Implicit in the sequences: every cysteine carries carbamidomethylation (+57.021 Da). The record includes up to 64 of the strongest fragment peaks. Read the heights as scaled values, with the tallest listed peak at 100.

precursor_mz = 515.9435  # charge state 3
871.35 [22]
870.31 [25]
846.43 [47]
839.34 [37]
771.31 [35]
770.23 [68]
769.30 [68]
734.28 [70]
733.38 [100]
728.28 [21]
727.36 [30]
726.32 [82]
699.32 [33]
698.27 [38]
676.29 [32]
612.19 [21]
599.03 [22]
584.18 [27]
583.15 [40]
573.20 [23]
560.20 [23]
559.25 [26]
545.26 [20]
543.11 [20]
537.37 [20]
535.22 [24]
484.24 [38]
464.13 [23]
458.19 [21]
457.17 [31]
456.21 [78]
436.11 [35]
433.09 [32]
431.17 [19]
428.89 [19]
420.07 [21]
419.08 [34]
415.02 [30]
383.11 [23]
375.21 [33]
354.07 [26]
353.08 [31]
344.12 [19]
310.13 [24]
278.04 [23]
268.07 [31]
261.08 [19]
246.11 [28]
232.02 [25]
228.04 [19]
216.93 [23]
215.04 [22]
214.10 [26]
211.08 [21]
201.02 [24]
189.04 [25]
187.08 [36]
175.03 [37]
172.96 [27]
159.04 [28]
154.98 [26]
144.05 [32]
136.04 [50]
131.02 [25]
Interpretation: DTSEPGLLGGYPLVK - 99%
Mods: none
Theoretical neutral mass: 1544.8086 Da
Intensity explained: 27%
Species: Trichodesmium erythraeum
Order not shown by the fragments: D1-T2, S3-E4, P5-L7, P12-L13, V14-K15
Peak annotations: 246.11 is y_2, 456.21 is y_4, 310.13 is y_5++, 676.29 is y_6, 733.38 is y_7, 846.43 is y_8, 216.93 is b_2, 433.09 is b_4, 870.31 is b_9, 436.11 is b_9++, 464.13 is b_10++, 189.04 is a_2, 136.04 is immonium Y, 457.17 is y_4 isotope

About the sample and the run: Sampled organism(s): Trichodesmium erythraeum IMS101. Protein digestion was performed with trypsin. What were the spectra measured on? Orbitrap Fusion. Fragment masses are of low resolution, good to about 0.5 m/z.